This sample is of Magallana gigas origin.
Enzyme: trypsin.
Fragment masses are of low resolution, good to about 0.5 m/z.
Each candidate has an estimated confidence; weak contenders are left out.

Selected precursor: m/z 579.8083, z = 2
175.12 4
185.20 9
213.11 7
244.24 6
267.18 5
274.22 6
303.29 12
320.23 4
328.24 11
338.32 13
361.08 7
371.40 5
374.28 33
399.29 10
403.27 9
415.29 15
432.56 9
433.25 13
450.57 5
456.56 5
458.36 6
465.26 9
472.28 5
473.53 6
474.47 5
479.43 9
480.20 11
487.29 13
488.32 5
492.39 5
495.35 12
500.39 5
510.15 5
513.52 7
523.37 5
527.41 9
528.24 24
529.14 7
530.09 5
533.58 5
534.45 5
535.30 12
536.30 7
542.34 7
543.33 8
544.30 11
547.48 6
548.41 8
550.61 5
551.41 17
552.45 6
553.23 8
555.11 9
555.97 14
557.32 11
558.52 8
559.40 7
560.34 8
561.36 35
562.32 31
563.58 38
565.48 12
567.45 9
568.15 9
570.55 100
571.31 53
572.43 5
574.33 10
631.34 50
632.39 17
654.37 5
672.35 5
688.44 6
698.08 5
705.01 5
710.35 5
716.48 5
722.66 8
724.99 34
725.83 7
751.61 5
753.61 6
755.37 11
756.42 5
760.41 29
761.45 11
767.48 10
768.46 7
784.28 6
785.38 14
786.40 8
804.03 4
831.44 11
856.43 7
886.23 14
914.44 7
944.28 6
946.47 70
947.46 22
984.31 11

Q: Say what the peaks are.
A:
175.12: y1+
185.20: a2+
213.11: b2+
303.29: y2+
328.24: b3+
374.28: y3+
399.29: b4+
487.29: y4+
488.32: y4+ iso1
528.24: b5+
529.14: b5+ iso1
557.32: y5-NH3+ or a6+
570.55: precursor-H2O++
574.33: y5+
631.34: y6+
632.39: y6+ iso1
654.37: b7-H2O+
672.35: b7+
760.41: y7+
761.45: y7+ iso1
767.48: b8-H2O+
785.38: b8+
786.40: b8+ iso1
831.44: y8+
856.43: b9+
946.47: y9+
947.46: y9+ iso1

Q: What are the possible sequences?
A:
1. VIDAEGSIAQR, 0.99